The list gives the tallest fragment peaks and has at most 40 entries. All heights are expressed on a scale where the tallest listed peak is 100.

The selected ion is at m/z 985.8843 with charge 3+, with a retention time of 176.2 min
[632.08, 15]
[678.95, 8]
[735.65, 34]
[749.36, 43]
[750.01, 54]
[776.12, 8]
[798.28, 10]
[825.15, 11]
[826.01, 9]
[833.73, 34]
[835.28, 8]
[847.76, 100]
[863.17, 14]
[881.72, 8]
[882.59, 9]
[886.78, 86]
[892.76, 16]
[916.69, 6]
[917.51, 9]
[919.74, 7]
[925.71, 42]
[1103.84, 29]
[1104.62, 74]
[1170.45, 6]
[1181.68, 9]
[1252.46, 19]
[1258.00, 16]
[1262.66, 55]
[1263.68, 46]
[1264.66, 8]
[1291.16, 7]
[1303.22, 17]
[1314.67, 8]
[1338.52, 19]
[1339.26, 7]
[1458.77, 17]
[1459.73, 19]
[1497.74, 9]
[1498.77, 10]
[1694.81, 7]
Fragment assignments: 917.51 (y6) | 1262.66 (y9) | 632.08 (y9 2+) | 1458.77 (y11) | 835.28 (y13 2+) | 1258.00 (y21 2+) | 1314.67 (y22 2+) | 1497.74 (b12) | 749.36 (b12 2+) | 798.28 (b13 2+) | 847.76 (b14 2+) | 1170.45 (b20 2+) | 1291.16 (b22 2+) | 1263.68 (y9 iso1) | 1459.73 (y11 iso1) | 1498.77 (b12 iso1)
Candidate: (tmt)-VIPSQEHLN(-nh3)GPLPVPFTNGEIQK(tmt) - very low, 30%

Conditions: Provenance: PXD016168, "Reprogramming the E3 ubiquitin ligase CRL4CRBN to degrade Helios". The sample is from Homo sapiens. Recorded for this sample: run type: fraction series; strain: Jurkat; material: cells; health: T-cell acute lymphoblastic leukemia cell line; time: 4 hours; tmt channels: vehicle (DMSO) x3, ALV1 1 µM, ALV2 1 µM; fraction: 4. The protease used was trypsin. Data were collected with CID fragmentation on Orbitrap Fusion Lumos. The fragment scans are low resolution (about ±0.5 m/z).